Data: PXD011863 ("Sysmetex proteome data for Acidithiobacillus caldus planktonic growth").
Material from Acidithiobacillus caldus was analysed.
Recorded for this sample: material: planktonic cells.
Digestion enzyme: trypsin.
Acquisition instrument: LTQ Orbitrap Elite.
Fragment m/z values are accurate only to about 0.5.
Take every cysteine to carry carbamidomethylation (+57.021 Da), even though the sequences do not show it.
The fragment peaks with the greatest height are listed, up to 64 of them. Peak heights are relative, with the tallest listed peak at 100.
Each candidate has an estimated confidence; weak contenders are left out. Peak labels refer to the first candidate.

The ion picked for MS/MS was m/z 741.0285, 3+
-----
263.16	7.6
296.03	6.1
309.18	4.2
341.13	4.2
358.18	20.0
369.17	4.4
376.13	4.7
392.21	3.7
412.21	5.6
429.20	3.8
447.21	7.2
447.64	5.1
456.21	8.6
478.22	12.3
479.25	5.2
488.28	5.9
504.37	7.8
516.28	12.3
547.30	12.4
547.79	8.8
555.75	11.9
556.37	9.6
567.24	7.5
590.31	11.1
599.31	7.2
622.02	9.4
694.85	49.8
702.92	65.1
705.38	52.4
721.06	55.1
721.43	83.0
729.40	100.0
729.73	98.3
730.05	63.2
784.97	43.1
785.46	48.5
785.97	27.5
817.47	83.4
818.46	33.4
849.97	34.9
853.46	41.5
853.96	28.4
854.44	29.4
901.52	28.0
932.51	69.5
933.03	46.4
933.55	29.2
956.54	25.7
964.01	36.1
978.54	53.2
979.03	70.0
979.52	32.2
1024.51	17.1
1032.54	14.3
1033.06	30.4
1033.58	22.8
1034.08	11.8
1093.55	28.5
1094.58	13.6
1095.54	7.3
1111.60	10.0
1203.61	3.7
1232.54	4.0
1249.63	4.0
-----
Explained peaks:
392.21 y3 +GCR
817.47 y8
555.75 y10^2 +HR
599.31 y11^2 +S
784.97 y15^2
853.46 y16^2 +H
932.51 y18^2 +AS
622.02 y18^3
358.18 b3 +SNR
429.20 b4 +A
516.28 b5 +S
456.21 b9^2
1024.51 b10 +L
1111.60 b11 +S
702.92 b13^2 +HR
956.54 y9-NH3
590.31 y11-H2O^2
341.13 b3-NH3
412.21 b4-NH3
849.97 b17-H2O^2
729.40 b14-H2O^2 or y7-NH3
1093.55 b11-H2O or y10-NH3
818.46 y8 13C
Rank 1: SNRASHGNSLSHRAPGSIGCR - near certain
PTMs: only the fixed ones
Elemental formula: C87H145N37O30S
Bond coverage: 9 of 20
Source protein: Large ribosomal subunit protein uL3 (rplC, A0A1E7YTU7)
Position in protein: 130-150
Organism: Acidithiobacillus caldus
Observed mass: 2220.064 Da